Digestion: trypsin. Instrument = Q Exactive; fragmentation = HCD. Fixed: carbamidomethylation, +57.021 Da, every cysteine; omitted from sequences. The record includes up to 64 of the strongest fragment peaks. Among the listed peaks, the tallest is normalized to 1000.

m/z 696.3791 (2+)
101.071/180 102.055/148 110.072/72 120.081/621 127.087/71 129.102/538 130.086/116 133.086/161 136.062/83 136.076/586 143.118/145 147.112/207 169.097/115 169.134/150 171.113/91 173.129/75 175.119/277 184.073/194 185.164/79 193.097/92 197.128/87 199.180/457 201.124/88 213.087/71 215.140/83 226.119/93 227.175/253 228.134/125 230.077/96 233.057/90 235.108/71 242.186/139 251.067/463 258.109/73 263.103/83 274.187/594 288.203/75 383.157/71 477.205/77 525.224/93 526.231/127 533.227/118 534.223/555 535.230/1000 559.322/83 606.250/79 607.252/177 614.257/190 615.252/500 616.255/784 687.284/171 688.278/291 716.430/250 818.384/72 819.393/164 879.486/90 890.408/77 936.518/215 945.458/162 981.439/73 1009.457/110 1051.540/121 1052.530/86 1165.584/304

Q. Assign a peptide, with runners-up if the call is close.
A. LLNDGYTLLDVR
Certainty: firm
Other possibilities: none

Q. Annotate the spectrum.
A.
y1: 175.119
y2: 274.187
y6: 716.430
y7: 879.486
y8: 936.518
y9: 1051.540
y10: 1165.584
b2: 227.175
a2: 199.180
imm. Y: 136.076

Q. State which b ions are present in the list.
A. b2.